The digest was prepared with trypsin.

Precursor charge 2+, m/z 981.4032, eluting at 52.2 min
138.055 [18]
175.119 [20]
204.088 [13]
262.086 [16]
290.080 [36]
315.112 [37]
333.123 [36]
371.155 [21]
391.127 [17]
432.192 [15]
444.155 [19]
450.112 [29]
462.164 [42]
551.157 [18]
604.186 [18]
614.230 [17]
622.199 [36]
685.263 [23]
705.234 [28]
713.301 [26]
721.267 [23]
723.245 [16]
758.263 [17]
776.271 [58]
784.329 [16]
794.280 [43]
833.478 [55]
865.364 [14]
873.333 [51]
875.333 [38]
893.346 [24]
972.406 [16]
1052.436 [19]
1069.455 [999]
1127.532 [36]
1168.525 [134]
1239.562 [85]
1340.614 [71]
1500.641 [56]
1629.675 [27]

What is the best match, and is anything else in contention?
1) ATC[+57.0215]EC[+57.0215]TAVPVC[+57.0215]C[+57.0215]GSAYR (99%)

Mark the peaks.
y(1): 175.119
y(6): 713.301
y(7): 873.333
y(8): 972.406
y(9): 1069.455
y(10): 1168.525
y(11): 1239.562
y(12): 1340.614
y(13): 1500.641
y(14): 1629.675
b(3): 333.123
b(4): 462.164
b(5): 622.199
b(6): 723.245
b(7): 794.280
b(8): 893.346
y(9)-NH3: 1052.436
b(3)-H2O: 315.112
b(4)-H2O: 444.155
b(5)-H2O: 604.186
b(6)-H2O: 705.234
b(7)-H2O: 776.271
b(8)-H2O: 875.333
int(TC[+57.0215]): 262.086
int(C[+57.0215]E): 290.080
int(TC[+57.0215]E): 391.127
int(C[+57.0215]TAV): 432.192
int(C[+57.0215]EC[+57.0215]): 450.112
int(TC[+57.0215]EC[+57.0215]): 551.157

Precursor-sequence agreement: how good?
We calculate m/z 981.4023, so the error is +1.0 ppm.

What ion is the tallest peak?
The peak at m/z 1069.455 is y(9): the last 9 residues (PVCCGSAYR), charge 1+.